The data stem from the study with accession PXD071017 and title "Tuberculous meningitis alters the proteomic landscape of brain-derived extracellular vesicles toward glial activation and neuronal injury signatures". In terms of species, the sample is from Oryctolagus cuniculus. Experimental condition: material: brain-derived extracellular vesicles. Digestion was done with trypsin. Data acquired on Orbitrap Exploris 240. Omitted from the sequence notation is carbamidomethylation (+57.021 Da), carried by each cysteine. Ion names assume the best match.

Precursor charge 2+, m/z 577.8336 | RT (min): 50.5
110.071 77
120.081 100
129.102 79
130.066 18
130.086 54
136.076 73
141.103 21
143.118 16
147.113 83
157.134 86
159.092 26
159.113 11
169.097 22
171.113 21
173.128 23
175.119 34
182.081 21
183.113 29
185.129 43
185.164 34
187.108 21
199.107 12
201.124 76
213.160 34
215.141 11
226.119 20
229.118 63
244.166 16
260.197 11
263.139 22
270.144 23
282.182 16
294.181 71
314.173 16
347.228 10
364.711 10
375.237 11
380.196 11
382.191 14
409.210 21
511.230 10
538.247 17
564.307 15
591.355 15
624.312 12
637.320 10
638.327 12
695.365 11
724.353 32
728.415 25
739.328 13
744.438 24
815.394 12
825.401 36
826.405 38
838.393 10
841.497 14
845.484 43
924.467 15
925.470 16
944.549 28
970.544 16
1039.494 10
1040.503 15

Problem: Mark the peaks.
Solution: y1 +K (147.11), y2 +L (260.20), y3 +S (347.23), y5 +MI (591.36), y6 +H (728.42), y6 2+ (364.71), y7 +L (841.50), y8 +E (970.54), b2 +AL (185.13), b3 +E (314.17), b5 +LH (564.31), b6 +M (695.37), y1-H2O (129.10), y1-NH3 (130.09), a2 (157.13), int(ELH) (380.20), int(LHM) (382.19), immonium H (110.07)

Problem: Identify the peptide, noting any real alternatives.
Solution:
1. ALELHMISLK 99%

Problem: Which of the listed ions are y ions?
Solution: y1, y2, y3, y5, y6, y7 and y8.

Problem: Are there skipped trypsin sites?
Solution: None.

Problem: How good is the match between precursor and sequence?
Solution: The deviation from the calculated m/z of 577.8337 is -0.2 ppm.